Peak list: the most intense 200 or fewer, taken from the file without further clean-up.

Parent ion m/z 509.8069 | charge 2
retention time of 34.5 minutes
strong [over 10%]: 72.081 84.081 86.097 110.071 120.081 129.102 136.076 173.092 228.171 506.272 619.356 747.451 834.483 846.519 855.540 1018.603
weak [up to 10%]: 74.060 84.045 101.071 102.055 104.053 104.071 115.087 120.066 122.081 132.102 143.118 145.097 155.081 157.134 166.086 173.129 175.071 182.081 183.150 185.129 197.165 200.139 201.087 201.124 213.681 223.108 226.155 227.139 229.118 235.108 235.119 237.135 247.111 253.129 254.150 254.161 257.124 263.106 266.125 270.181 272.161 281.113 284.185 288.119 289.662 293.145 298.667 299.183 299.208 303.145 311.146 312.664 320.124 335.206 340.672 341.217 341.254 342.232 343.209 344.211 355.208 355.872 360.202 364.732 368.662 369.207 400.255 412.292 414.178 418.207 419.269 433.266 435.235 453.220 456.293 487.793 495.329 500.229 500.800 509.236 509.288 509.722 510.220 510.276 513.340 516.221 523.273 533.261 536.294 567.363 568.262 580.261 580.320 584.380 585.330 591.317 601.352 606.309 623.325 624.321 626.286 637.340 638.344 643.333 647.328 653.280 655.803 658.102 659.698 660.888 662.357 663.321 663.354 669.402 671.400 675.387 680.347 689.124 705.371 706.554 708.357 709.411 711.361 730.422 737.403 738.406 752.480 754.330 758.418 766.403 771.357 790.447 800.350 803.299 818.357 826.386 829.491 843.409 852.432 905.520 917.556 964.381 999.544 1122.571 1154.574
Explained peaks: parent 1018.603, y(5) 619.356, y(6) 747.451, b(2) 173.092, y(4) 506.272, V immonium 72.081, K-NH3 immonium 84.081, L/I immonium 86.097, y(7) 846.519, Y immonium 136.076, VK internal 228.171, a(2) 145.097, y(3) 435.235, b(5) 513.340, b(3) 272.161, y(6)-NH3 730.422, y(8) 917.556, a(1) 74.060, IA-CO internal 157.134, b(6) 584.380, y(1) 182.081, IA internal 185.129, b(5)-H2O 495.329, y(3)-NH3 418.207, b(4) 400.255, b(2)-H2O 155.081, parent-H2O++ 500.800, VKI internal 341.254, b(8)++ 419.269, b(3)-H2O 254.150, PR internal 254.161, AVKI internal 412.292, y(7)-NH3 829.491, AVK internal 299.208, b(7)++ 341.217
Best hit: TAVKIAPRY
Est. probability: 0.99
PTMs: none; Error: +2.1 ppm; Bond coverage: 8 of 8; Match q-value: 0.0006; Taxon: Homo sapiens; Neutral mass: 1017.599 Da; Residues whose order the peaks leave open: none

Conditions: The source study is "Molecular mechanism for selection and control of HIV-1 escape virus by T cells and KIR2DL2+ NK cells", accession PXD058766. Species in the dataset: Homo sapiens and Human immunodeficiency virus 1. The sample: strain: CD4.221-C*12:02; material: B lymphoblastoid cells; treatment: HIV-1 NL4-3 PolV472A infection; genotype: virus Pol V472A mutant; time: 3 days post infection; extract: HLA class I peptides (W6/32 immunoprecipitation); fraction: odd fraction pool. The analysis was done without digesting the sample with a protease. MS used: Q Exactive HF.